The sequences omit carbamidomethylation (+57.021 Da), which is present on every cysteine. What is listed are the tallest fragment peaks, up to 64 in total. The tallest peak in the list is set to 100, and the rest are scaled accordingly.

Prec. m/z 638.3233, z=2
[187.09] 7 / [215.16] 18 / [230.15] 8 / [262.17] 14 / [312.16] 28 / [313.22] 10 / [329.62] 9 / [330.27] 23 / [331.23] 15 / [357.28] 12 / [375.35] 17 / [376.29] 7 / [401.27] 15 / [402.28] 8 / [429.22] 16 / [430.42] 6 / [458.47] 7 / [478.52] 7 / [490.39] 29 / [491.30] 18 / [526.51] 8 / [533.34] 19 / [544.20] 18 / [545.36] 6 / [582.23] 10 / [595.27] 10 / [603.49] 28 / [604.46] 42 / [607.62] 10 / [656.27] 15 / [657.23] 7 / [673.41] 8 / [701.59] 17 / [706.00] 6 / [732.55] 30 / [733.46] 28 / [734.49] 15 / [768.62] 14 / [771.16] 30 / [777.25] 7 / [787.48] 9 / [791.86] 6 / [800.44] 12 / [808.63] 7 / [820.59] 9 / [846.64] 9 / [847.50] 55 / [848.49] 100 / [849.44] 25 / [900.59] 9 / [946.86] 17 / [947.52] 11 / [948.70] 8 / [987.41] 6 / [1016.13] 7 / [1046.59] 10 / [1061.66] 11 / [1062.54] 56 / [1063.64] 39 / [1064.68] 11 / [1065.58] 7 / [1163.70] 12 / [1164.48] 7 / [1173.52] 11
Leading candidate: LTDVDELDLSR
Certainty: 0.99
Other candidates: none close
Mods: none; Chemical formula: C53H90N14O22; Theoretical neutral mass: 1274.6354 Da; Mass error: -2.6 ppm; Bond coverage: 9 of 10; Order taken from the database: S10-R11
Fragment assignments:
m/z 262.17: y(2)
m/z 375.35: y(3)
m/z 490.39: y(4)
m/z 603.49: y(5)
m/z 732.55: y(6)
m/z 847.50: y(7)
m/z 1061.66: y(9)
m/z 582.23: y(10)²⁺
m/z 215.16: b(2)
m/z 330.27: b(3)
m/z 429.22: b(4)
m/z 544.20: b(5)
m/z 673.41: b(6)
m/z 357.28: y(3)-H2O
m/z 312.16: b(3)-H2O
m/z 768.62: b(7)-H2O
m/z 187.09: a(2)
m/z 401.27: a(4)
m/z 545.36: b(5) 13C

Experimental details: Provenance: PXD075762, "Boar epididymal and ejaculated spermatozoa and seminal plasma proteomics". Sample from Sus scrofa domesticus. The sample: strain: Pietrain; material: epididymal spermatozoa; health: mature fertile; fraction: gel band 19; extract: SDS extraction, SDS-PAGE in-gel tryptic digest. Proteins were cut into peptides with trypsin. Instrument: LTQ Orbitrap Velos, CID. The fragment scans are low resolution (about ±0.5 m/z).